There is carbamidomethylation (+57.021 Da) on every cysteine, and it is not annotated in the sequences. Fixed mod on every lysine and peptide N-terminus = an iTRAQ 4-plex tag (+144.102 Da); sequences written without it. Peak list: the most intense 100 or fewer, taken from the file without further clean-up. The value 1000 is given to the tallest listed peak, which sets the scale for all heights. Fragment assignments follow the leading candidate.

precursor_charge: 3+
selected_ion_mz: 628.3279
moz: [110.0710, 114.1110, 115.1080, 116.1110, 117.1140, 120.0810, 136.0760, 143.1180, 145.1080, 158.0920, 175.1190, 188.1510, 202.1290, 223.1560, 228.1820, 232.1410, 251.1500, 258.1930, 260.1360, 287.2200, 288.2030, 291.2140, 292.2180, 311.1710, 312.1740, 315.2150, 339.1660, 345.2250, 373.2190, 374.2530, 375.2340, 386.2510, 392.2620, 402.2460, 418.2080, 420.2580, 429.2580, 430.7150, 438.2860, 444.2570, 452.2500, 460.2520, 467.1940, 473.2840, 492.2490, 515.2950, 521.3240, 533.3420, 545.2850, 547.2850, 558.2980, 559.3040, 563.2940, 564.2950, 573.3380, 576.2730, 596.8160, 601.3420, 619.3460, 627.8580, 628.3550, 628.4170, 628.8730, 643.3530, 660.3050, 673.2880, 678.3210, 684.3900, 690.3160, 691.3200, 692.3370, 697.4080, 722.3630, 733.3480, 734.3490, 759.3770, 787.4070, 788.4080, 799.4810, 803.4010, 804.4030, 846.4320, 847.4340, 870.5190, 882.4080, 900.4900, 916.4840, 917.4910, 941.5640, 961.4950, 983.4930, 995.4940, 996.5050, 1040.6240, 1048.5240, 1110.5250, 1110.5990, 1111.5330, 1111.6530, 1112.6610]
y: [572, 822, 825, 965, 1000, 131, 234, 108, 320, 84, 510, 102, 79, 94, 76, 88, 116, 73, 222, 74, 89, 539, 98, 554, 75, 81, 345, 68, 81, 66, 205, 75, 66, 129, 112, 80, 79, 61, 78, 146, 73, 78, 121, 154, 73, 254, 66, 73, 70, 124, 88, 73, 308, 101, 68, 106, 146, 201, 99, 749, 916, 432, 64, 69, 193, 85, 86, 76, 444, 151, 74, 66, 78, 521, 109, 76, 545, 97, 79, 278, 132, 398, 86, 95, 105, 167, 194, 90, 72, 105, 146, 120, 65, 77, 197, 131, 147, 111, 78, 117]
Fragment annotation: 175.12 y1+ | 288.20 y2+ | 375.23 y3+ | 547.29 y5+ | 733.35 y7+ | 846.43 y8+ | 983.49 y9+ | 492.25 y9++ | 258.19 b1+ | 345.23 b2+ | 402.25 b3+ | 473.28 b4+ | 601.34 b5+ | 787.41 b7+ | 900.49 b8+ | 158.09 y1-NH3+ | 374.25 a3+ | 110.07 immonium H | 145.11 whole tag | 114.11 reporter ion | 115.11 reporter ion | 116.11 reporter ion | 117.11 reporter ion | 734.35 y7+ iso1 | 788.41 b7+ iso1 | 847.43 y8+ iso1
Best match: LSGAQADLHIGEGDSIR (almost certain, 99%)
Modifications: only the fixed ones; Mass error: -2.5 ppm; Intensity explained: 43%; Bonds covered: 13 of 16; Species: Mus musculus; Neutral mass: 1881.962 Da

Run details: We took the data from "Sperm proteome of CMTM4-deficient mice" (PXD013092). Sample species: Mus musculus. Conditions of this sample: material: sperm; itraq mix: Cmtm4 knockout and wild type. Digestion enzyme: trypsin. These spectra were measured on Q Exactive.